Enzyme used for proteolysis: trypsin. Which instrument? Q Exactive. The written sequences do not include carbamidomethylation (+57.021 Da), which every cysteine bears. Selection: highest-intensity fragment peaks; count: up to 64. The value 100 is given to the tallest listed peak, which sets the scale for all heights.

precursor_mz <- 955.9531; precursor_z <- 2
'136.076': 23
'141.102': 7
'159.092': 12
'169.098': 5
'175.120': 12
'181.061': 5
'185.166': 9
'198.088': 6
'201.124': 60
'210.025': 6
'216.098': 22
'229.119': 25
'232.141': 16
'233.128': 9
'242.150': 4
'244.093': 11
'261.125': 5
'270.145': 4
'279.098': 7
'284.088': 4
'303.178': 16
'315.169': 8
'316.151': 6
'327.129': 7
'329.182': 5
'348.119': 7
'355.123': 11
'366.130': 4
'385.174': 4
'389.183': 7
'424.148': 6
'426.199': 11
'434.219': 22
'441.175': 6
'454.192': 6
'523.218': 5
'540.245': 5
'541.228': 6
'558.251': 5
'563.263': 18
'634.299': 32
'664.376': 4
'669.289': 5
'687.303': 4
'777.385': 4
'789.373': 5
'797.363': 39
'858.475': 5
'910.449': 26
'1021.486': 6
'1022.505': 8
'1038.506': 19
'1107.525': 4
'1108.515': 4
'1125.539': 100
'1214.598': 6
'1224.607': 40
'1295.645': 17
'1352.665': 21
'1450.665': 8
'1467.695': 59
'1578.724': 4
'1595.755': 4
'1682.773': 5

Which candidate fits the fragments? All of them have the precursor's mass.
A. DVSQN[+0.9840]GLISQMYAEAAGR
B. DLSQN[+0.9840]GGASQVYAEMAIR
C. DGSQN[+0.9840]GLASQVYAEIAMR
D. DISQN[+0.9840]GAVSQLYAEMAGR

It is D, DISQN[+0.9840]GAVSQLYAEMAGR. Count of matched b and y ions: 3 for A, 8 for B, 1 for C and 19 for D.

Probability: 95%
Annotated peaks: 136.076 [Y immonium] | 175.120 [y1] | 198.088 [int(SQ-18)] | 201.124 [a2] | 216.098 [int(SQ)] | 229.119 [b2] | 232.141 [y2] | 242.150 [int(QL)] | 244.093 [int(QN[+0.9840])] | 303.178 [y3] | 315.169 [int(VSQ)] | 316.151 [b3] | 329.182 [int(ISQ)] | 426.199 [b4-18] | 434.219 [y4] | 541.228 [b5-18] | 563.263 [y5] | 634.299 [y6] | 669.289 [b7-18] | 687.303 [b7] | 789.373 [y15-18^2] | 797.363 [y7] | 910.449 [y8] | 1021.486 [y9-17] | 1038.506 [y9] | 1107.525 [y10-18] | 1108.515 [y10-17] | 1125.539 [y10] | 1224.607 [y11] | 1295.645 [y12] | 1352.665 [y13] | 1450.665 [y14-17] | 1467.695 [y14] | 1578.724 [y15-17] | 1595.755 [y15] | 1682.773 [y16]